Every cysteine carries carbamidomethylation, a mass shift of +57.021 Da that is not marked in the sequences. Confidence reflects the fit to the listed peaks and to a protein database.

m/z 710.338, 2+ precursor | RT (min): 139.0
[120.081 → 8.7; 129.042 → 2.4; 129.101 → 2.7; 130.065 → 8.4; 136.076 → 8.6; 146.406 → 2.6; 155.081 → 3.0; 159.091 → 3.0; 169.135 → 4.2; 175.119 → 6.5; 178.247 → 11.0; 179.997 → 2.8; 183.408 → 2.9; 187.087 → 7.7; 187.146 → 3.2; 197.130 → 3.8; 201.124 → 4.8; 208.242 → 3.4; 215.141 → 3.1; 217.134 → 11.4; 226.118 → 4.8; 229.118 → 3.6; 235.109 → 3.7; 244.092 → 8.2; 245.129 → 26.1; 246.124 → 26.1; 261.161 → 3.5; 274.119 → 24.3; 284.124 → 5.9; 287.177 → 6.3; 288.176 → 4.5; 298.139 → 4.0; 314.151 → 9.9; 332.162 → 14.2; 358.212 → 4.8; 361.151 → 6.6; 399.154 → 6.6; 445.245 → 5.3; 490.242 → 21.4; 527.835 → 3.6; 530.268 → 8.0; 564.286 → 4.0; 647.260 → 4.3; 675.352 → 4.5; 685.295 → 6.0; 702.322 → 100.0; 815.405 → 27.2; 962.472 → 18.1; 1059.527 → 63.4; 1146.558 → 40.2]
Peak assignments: 175.12 y1 +R | 490.24 y3 +WE | 702.32 y5 +PD | 962.47 y7 +FI | 1059.53 y8 +P | 530.27 y8++ | 1146.56 y9 +S | 274.12 b2 +SW | 361.15 b3 +S | 815.41 b7 | 685.30 y5-NH3 | 246.12 a2 | 217.13 internal-PF-CO | 245.13 internal-PF | 261.16 internal-FI | 314.15 internal-SPF-H2O | 332.16 internal-SPF | 358.21 internal-PFI | 445.25 internal-SPFI | 120.08 F immonium | 159.09 W immonium
Putative peptide: SWSPFIPDWER
Reliability: 99%
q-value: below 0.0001
Organism: Caenorhabditis elegans
Observed mass: 1418.661 Da

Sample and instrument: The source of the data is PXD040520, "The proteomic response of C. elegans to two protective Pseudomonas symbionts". The material is from Caenorhabditis elegans. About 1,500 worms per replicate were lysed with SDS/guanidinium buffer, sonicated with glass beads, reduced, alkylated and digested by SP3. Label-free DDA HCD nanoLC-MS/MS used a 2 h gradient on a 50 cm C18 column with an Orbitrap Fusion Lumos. Sample details: material: whole body; genotype: wild type; treatment: Escherichia coli OP50 (control); time: 12 h post L4 (young adult); medium: peptone-free medium plates. Protease: trypsin. Instrument: Orbitrap Fusion Lumos (fragmentation by HCD).